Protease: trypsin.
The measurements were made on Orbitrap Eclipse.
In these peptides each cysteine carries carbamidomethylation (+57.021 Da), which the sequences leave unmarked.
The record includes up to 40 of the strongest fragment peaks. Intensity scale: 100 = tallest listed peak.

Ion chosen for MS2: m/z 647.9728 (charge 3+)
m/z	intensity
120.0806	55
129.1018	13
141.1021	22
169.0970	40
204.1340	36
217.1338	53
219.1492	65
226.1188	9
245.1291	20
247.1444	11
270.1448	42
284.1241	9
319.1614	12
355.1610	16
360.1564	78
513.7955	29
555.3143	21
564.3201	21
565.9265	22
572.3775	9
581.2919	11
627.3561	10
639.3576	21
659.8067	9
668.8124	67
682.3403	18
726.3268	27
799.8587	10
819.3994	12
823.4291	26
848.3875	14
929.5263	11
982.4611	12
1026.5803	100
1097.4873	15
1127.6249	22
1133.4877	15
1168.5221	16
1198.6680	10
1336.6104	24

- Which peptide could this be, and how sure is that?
  FVPFDPAADYHTYVDGK (very high)

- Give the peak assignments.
  F immonium (120.0806), y1-H2O+ (129.1018), internal PA-CO (141.1021), internal PA (169.0970), y2+ (204.1340), internal PF-CO (217.1338), a2+ (219.1492), internal PF (245.1291), b2+ (247.1444), internal DPA (284.1241), y3+ (319.1614), internal DPAA (355.1610), internal PFD (360.1564), y15+++ (565.9265), y5+ (581.2919), y12-H2O++ (659.8067), y12++ (668.8124), y6+ (682.3403), y13++ (726.3268), y14++ (799.8587), y7+ (819.3994), y15++ (848.3875), y8+ (982.4611), y9+ (1097.4873), y10+ (1168.5221), y12+ (1336.6104)